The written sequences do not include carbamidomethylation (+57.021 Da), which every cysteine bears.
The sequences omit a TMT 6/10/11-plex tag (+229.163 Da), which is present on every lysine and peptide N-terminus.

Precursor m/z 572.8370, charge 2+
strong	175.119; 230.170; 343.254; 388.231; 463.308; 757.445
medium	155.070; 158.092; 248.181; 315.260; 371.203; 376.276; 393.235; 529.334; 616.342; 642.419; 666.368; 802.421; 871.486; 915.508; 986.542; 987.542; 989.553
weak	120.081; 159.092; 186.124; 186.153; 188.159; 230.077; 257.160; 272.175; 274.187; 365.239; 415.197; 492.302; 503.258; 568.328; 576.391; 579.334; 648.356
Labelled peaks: 158.092 y1-NH3, 159.092 W immonium, 175.119 y1, 230.077 DN internal, 230.170 intact tag, 257.160 y2-NH3, 274.187 y2, 315.260 a1, 343.254 b1, 371.203 y3-NH3, 388.231 y3, 415.197 WLD internal, 503.258 y4, 529.334 b2, 616.342 y5, 642.419 b3, 757.445 b4, 802.421 y6, 871.486 b5
Match: IWLDNVR
Probability correct: 99%
Modifications: only the fixed ones | Chemical formula: C50[13C]4H86N13[15N]O13 | Matched intensity: 64% | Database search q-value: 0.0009 | Residues the ladder does not order: none

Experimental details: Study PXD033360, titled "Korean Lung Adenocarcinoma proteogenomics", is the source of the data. Biological source: Homo sapiens. Protease: trypsin. Fragment spectra were generated by HCD and measured on Q Exactive.